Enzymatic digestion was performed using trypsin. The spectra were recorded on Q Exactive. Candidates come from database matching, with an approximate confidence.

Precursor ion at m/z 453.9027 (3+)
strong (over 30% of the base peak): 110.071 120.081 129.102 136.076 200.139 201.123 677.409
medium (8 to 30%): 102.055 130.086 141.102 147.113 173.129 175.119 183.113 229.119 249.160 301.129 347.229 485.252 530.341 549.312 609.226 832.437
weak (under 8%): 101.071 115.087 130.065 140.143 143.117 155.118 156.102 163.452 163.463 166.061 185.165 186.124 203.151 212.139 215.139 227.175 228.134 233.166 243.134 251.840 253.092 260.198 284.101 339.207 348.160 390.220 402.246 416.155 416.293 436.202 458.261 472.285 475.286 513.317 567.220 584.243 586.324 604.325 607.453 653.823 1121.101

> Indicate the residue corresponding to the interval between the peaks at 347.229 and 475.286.
Here the gap is 128.057, a match for glutamine (Q) with its residue mass of 128.059.

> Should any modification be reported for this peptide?
Negative.

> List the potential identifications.
NIYHDLEQSIK
Confidence: 99%

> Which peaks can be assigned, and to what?
129.102 y1-H2O+
110.071 imm. H
136.076 imm. Y
200.139 a2+
147.113 y1+
130.086 y1-NH3+
102.055 imm. E
485.252 y8++
832.437 y7+
347.229 y3+
101.071 imm. Q
604.325 y5+
475.286 y4+
416.155 internal YHD
260.198 y2+
228.134 b2+
458.261 y4-NH3+

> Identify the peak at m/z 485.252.
The ion y8++ gives the peak at m/z 485.252; it corresponds to the last 8 residues (HDLEQSIK), charge 2+.